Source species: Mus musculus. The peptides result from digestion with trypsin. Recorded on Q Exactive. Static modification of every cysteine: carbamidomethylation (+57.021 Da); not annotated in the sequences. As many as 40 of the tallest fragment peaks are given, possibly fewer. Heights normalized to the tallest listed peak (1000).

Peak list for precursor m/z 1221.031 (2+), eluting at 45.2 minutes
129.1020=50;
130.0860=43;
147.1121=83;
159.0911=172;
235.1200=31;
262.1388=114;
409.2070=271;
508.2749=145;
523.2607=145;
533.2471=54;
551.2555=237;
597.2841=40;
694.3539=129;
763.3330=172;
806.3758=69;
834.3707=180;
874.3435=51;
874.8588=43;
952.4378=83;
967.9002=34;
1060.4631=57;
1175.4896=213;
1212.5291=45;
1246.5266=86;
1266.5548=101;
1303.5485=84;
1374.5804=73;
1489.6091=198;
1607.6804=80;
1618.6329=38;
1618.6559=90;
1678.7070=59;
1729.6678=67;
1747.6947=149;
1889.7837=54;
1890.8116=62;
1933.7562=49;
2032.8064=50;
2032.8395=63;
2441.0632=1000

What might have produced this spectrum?
ASTGPHPDAPEDAGADEEWVFDK - 99%

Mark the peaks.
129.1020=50 [y1-18];
130.0860=43 [y1-17];
147.1121=83 [y1];
159.0911=172 [imm W];
235.1200=31 [int(PH)];
262.1388=114 [y2];
409.2070=271 [y3];
508.2749=145 [y4];
523.2607=145 [a6];
533.2471=54 [b6-18];
551.2555=237 [b6];
597.2841=40 [?];
694.3539=129 [y5];
763.3330=172 [b8];
806.3758=69 [y6-17];
834.3707=180 [b9];
874.3435=51 [b18^2];
874.8588=43 [?];
952.4378=83 [y7];
967.9002=34 [?];
1060.4631=57 [b11];
1175.4896=213 [b12];
1212.5291=45 [?];
1246.5266=86 [b13];
1266.5548=101 [y11];
1303.5485=84 [b14];
1374.5804=73 [b15];
1489.6091=198 [b16];
1607.6804=80 [y14];
1618.6329=38 [?];
1618.6559=90 [b17];
1678.7070=59 [y15];
1729.6678=67 [b18-18];
1747.6947=149 [b18];
1889.7837=54 [?];
1890.8116=62 [y17];
1933.7562=49 [b19];
2032.8064=50 [?];
2032.8395=63 [b20];
2441.0632=1000 [?]

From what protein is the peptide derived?
Myosin-binding protein C, cardiac-type (Mybpc3, Q3UIK0), residues 697 to 719.

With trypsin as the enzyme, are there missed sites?
No missed sites.